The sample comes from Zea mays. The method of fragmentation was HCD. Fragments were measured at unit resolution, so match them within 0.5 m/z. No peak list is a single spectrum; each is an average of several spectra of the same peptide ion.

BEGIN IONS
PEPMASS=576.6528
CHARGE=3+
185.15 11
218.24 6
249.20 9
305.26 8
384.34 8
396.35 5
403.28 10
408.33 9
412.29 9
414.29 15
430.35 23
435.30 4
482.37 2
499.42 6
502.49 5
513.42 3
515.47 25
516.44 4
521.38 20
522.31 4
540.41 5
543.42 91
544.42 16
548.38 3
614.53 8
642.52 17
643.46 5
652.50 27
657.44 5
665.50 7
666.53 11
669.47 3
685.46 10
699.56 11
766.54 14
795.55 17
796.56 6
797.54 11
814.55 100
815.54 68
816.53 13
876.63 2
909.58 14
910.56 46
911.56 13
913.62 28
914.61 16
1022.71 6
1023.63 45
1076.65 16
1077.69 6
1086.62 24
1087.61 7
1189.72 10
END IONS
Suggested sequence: RTATIVGDVYIHPSAK
ID confidence: 99%
Next best: nothing close
Monoisotopic mass: 1726.9366 Da | Order not fixed by the main ion series: R1-T4, H12-P13, A15-K16
Matched peaks: 814.55 -> b8 | 543.42 -> b5 | 815.54 -> y7 | 913.62 -> b9 | 652.50 -> y6 | 515.47 -> y9++ or a5 | 1086.62 -> y10 | 430.35 -> b4 | 521.38 -> y5-H2O | 642.52 -> b6 | 1076.65 -> b10 | 544.42 -> b5 13C | 816.53 -> y7 13C | 797.54 -> y7-H2O or b8-NH3 | 699.56 -> b7 | 1189.72 -> b11 | 412.29 -> b4-H2O | 614.53 -> a6 | 384.34 -> y4-H2O | 305.26 -> y3 | 1087.61 -> y10 13C | 218.24 -> y2 | 1077.69 -> b10 13C | 643.46 -> b6 13C